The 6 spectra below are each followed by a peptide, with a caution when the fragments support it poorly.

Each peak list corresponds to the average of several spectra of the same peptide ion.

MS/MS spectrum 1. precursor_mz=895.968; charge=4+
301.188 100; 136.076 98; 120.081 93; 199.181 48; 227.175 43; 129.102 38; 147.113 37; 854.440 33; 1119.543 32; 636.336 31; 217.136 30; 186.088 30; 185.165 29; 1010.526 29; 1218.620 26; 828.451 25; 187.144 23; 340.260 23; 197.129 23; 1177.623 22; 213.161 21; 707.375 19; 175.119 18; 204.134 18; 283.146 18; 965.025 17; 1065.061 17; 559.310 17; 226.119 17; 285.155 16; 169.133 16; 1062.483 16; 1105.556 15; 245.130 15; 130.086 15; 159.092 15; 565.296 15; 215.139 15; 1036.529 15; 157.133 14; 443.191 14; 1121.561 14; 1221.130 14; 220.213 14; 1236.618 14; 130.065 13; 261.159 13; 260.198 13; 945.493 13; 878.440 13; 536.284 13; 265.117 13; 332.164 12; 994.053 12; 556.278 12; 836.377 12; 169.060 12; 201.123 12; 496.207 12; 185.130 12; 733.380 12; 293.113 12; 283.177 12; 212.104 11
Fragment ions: 147.113 -> y1, 204.134 -> y2, 301.188 -> y3, 565.296 -> y5, 636.336 -> y6, 707.375 -> y7, 854.440 -> y8, 1010.526 -> y10, 227.175 -> b2, 340.260 -> b3, 129.102 -> y1-H2O, 130.086 -> y1-NH3, 283.177 -> y3-H2O, 1121.561 -> y11-NH3, 199.181 -> a2, 157.133 -> AL-CO internal, 185.130 -> AL internal, 185.165 -> LV-CO internal, 186.088 -> QG internal, 201.123 -> SL internal, 213.161 -> LV internal, 217.136 -> LM-CO internal, 245.130 -> LM internal, 261.159 -> LF internal, 265.117 -> TY internal, 285.155 -> QGV internal, 120.081 -> imm F, 136.076 -> imm Y
Candidate: IILMN[Deamidated]N[Deamidated]EALGLVHQQQSLFYKQGVFAATYPGK, 0.90
Molecular formula: C165H254N40O47S; Bonds covered: 10 of 31

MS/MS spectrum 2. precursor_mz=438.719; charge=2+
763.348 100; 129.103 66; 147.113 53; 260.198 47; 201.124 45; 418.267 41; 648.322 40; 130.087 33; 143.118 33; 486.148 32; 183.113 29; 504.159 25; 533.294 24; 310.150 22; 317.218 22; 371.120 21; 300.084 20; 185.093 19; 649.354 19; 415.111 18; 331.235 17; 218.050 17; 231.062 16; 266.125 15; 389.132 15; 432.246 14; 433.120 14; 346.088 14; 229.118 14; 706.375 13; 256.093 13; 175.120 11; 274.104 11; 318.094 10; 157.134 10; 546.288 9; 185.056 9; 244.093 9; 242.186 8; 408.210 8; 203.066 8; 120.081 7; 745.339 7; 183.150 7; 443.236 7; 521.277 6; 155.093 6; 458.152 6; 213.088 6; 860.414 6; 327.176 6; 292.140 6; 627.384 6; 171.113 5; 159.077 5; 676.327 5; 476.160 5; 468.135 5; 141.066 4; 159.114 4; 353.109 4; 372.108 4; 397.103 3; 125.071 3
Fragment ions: 147.113 -> y1, 260.198 -> y2, 331.235 -> y3, 418.267 -> y4, 533.294 -> y5, 648.322 -> y6, 763.348 -> y7, 229.118 -> b2, 129.103 -> y1-H2O, 130.087 -> y1-NH3, 242.186 -> y2-H2O, 745.339 -> y7-H2O, 201.124 -> a2, 256.093 -> DSA-H2O internal, 274.104 -> DSA internal, 300.084 -> DDS-H2O internal, 318.094 -> DDS internal, 346.088 -> DDD internal, 389.132 -> DDSA internal, 433.120 -> DDDS internal
Candidate: IDDDSALK, 0.99
Molecular formula: C36H61N9O16; Bonds covered: 7 of 7

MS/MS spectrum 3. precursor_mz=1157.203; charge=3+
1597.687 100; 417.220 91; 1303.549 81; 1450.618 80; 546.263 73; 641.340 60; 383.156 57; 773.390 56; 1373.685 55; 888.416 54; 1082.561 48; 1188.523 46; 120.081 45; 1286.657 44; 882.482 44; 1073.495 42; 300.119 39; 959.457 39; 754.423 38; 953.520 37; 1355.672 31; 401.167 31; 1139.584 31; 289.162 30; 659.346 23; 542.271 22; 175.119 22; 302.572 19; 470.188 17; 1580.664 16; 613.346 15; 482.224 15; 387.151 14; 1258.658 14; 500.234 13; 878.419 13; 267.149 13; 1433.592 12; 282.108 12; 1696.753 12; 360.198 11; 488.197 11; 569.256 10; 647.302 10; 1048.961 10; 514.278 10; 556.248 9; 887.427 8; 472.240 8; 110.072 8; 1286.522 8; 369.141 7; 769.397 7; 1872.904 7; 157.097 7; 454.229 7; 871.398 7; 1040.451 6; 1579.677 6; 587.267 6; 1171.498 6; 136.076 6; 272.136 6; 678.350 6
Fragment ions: 175.119 -> y1, 289.162 -> y2, 360.198 -> y3, 417.220 -> y4, 546.263 -> y5, 659.346 -> y6, 773.390 -> y7, 888.416 -> y8, 959.457 -> y9, 1073.495 -> y10, 1188.523 -> y11, 1303.549 -> y12, 1450.618 -> y13, 1597.687 -> y14, 1696.753 -> y15, 1048.961 -> y19++, 542.271 -> b4, 641.340 -> b5, 754.423 -> b6, 882.482 -> b7, 953.520 -> b8, 1082.561 -> b9, 1139.584 -> b10, 1286.657 -> b11, 1373.685 -> b12, 887.427 -> b16++, 1872.904 -> b17, 272.136 -> y2-NH3, 871.398 -> y8-NH3, 1171.498 -> y11-NH3, 1286.522 -> y12-NH3, 1433.592 -> y13-NH3, 1579.677 -> y14-H2O, 1580.664 -> y14-NH3, 1040.451 -> y19-NH3++, 1355.672 -> b12-H2O, 878.419 -> b16-H2O++, 514.278 -> a4, 613.346 -> a5, 1258.658 -> a11, 282.108 -> PSD-H2O internal, 300.119 -> PSD internal, 387.151 -> SPSD internal, 401.167 -> PSDT internal, 500.234 -> PSDTV internal, 647.302 -> PSDTVF internal, 110.072 -> imm H, 120.081 -> imm F, 136.076 -> imm Y
Candidate: IYQHVLQAEGFSPSDTVFFDDNADNIEGANR, 0.99
Molecular formula: C152H221N41O53; Bonds covered: 24 of 30

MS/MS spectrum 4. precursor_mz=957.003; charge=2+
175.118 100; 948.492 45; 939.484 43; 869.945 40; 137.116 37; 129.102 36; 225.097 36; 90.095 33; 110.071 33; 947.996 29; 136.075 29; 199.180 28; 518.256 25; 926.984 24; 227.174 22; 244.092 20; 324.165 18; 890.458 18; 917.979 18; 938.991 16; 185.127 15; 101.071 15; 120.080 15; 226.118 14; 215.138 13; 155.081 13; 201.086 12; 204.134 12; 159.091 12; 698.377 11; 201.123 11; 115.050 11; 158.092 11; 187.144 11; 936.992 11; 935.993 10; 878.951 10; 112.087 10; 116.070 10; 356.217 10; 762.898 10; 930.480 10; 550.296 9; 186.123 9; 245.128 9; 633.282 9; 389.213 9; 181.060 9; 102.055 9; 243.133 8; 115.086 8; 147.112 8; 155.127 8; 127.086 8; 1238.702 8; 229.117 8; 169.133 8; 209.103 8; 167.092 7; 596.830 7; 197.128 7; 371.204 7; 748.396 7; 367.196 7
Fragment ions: 175.118 -> y1, 389.213 -> y3, 518.256 -> y4, 633.282 -> y5, 227.174 -> b2, 356.217 -> b3, 698.377 -> b11++, 762.898 -> b12++, 869.945 -> b14++, 158.092 -> y1-NH3, 371.204 -> y3-H2O, 199.180 -> a2, 947.996 -> p-H2O++, 948.492 -> p-NH3++, 101.071 -> imm Q, 102.055 -> imm E, 112.087 -> imm R-NH3, 159.091 -> imm W
Candidate: ILEAWRNQLRDEVDR, 0.90
Molecular formula: C82H133N27O26; Bonds covered: 6 of 14

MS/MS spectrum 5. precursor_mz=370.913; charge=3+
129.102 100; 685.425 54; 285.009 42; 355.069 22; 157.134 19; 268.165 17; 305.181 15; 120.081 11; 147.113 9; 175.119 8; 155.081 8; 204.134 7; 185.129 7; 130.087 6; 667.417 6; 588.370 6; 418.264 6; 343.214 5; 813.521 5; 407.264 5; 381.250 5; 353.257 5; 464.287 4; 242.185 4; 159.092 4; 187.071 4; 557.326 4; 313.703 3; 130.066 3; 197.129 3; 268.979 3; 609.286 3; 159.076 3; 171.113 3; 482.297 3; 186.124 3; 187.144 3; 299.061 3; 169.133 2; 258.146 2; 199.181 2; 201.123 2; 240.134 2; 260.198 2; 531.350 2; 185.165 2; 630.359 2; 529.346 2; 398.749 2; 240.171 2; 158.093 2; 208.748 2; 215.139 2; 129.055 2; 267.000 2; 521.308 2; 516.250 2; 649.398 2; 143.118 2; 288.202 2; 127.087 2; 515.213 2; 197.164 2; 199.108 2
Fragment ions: 147.113 -> y1, 204.134 -> y2, 305.181 -> y3, 418.264 -> y4, 531.350 -> y5, 588.370 -> y6, 685.425 -> y7, 343.214 -> y7++, 813.521 -> y8, 407.264 -> y8++, 185.129 -> b2, 129.102 -> y1-H2O, 130.087 -> y1-NH3, 186.124 -> y2-H2O, 201.123 -> y4-NH3++, 667.417 -> y7-H2O, 398.749 -> y8-NH3++, 157.134 -> a2, 268.165 -> PGL internal, 381.250 -> PGLL internal, 482.297 -> PGLLT internal
Candidate: IALKPGLLTGK, 0.99
Molecular formula: C52H95N13O13; Bonds covered: 9 of 10

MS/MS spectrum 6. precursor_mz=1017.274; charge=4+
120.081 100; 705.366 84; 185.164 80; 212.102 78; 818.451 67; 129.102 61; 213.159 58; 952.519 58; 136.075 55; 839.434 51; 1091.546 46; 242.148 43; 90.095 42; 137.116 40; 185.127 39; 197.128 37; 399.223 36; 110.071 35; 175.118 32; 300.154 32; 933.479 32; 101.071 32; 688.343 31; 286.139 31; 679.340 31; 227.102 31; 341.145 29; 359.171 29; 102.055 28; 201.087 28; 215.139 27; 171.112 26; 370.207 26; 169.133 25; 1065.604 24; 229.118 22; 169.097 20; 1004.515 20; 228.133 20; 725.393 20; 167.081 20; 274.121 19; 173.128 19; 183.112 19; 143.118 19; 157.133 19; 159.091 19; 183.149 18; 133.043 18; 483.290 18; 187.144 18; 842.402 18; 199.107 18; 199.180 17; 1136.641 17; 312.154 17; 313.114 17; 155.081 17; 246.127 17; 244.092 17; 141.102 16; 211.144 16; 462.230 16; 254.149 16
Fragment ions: 175.118 -> y1, 705.366 -> y6, 818.451 -> y7, 933.479 -> y8, 1004.515 -> y9, 1091.546 -> y10, 229.118 -> b2, 688.343 -> y6-NH3, 312.154 -> b3-H2O, 274.121 -> VCA internal, 300.154 -> ADL internal, 101.071 -> imm Q, 102.055 -> imm E, 120.081 -> imm F
Candidate: IDTGVCAASVRKFNQLATEIDNTVVLCISADLPFAQSR, 0.60

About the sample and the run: The sample was taken from Escherichia coli. Fragmented using HCD.